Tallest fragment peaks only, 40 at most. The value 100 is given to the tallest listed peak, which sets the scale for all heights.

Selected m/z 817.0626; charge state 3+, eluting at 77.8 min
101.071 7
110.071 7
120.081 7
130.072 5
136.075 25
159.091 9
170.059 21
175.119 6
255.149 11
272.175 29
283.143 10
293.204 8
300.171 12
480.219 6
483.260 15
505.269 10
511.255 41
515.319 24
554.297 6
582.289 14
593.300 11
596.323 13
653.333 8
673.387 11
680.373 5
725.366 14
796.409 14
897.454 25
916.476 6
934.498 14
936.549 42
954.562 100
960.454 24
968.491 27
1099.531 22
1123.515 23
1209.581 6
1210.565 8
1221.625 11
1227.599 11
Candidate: DLHNLYGFYVQMATAEGQVHR - almost certain
Modified residues: none
Monoisotopic mass: 2448.1645 Da
Mass error: +0.6 ppm
Intensity explained: 38%
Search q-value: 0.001
Protein: Neutral alpha-glucosidase AB (GANAB, A0AAD8CQL2)
Measured neutral mass: 2448.166 Da
Stretches of unproven order: D1-N4, Y6-F8, G17-H20
Fragment annotation: 968.491 y9, 897.454 y8, 136.075 immonium Y, 960.454 b8, 1123.515 b9, 1099.531 y10, 796.409 y7, 725.366 y6, 596.323 y5, 593.300 b5, 1227.599 y11, 1210.565 y11-NH3, 120.081 immonium F, 110.071 immonium H, 101.071 immonium Q, 175.119 y1, 480.219 b4, 1209.581 y11-H2O

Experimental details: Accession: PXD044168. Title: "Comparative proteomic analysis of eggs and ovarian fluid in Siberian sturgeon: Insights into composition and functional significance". Taxon: Acipenser baerii. Proteolytic enzyme: trypsin. Tandem mass spectra were obtained on Orbitrap Exploris 480.